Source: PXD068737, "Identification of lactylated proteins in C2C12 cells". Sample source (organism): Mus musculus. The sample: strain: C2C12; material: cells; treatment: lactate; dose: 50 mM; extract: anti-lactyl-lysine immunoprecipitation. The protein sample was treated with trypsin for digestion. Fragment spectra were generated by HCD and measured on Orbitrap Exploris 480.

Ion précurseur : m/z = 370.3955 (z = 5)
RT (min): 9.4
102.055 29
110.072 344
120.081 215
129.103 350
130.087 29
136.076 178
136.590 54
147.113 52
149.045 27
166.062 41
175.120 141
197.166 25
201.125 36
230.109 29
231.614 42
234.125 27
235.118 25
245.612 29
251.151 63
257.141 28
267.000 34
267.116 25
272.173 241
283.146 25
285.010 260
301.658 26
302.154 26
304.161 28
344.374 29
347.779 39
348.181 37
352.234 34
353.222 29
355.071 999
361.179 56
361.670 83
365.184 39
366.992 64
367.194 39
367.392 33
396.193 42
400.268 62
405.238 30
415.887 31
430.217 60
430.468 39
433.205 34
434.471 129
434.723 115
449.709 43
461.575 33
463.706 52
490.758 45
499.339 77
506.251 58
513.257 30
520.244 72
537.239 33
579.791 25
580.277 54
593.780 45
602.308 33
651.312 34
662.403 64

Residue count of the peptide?
Number of residues: 15.

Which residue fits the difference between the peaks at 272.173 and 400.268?
The spacing of 128.095 matches lysine (K), whose residue mass is 128.095.

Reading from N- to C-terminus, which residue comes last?
R, that is, arginine.

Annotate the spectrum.
175.120 → y1
272.173 → y2
136.590 → y2++
400.268 → y3
499.339 → y4
662.403 → y5
405.238 → y6++
415.887 → y10+++
461.575 → y11+++
347.779 → y14^5
251.151 → b2
302.154 → b5++
520.244 → b9++
593.780 → b10++
396.193 → b10+++
366.992 → precursor-NH3^5
110.072 → imm. H
120.081 → imm. F
136.076 → imm. Y
367.194 → precursor-NH3^5 isotope
367.392 → precursor-NH3^5 2nd isotope

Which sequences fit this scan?
LHSQHANNHFYVKPR (99%)